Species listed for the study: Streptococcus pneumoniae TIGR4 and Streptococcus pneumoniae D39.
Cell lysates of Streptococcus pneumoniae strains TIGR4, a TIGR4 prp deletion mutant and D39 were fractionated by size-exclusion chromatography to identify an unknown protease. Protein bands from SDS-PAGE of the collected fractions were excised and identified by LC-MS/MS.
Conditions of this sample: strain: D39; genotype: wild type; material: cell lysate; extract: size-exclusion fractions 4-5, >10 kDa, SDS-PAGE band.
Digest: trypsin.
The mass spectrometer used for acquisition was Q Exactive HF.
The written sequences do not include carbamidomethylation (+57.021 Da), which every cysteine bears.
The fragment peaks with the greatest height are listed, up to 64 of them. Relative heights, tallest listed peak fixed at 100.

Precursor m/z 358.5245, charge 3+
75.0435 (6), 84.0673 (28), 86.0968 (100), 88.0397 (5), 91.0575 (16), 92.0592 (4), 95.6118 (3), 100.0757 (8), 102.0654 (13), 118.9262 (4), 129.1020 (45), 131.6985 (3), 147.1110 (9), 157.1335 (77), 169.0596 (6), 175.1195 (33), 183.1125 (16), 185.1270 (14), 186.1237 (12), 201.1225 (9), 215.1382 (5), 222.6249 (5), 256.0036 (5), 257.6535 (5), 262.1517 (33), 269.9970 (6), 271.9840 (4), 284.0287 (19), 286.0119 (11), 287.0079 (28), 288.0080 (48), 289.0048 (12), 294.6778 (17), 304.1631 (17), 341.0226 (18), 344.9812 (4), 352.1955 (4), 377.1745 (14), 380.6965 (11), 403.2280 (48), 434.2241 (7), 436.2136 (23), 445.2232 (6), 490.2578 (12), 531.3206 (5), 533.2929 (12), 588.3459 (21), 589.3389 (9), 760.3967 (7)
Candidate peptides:
- AIEGDGKVER: 0.99
Share of listed intensity explained: 49% | Cleavages seen: 8 of 9 | Protein: NADH oxidase (nox, A0A0H2UQZ4) | Neutral mass: 1072.552 Da | Order taken from the database: A1-I2
Ion assignments: 86.0968 is imm. L/I | 88.0397 is imm. D | 157.1335 is a2 | 175.1195 is y1 | 185.1270 is b2 | 186.1237 is internal GK | 257.6535 is y4-NH3++ | 294.6778 is y5++ | 304.1631 is y2 | 352.1955 is y6++ | 380.6965 is y7++ | 403.2280 is y3 | 436.2136 is y8-H2O++ | 445.2232 is y8++ | 531.3206 is y4 | 588.3459 is y5 | 760.3967 is y7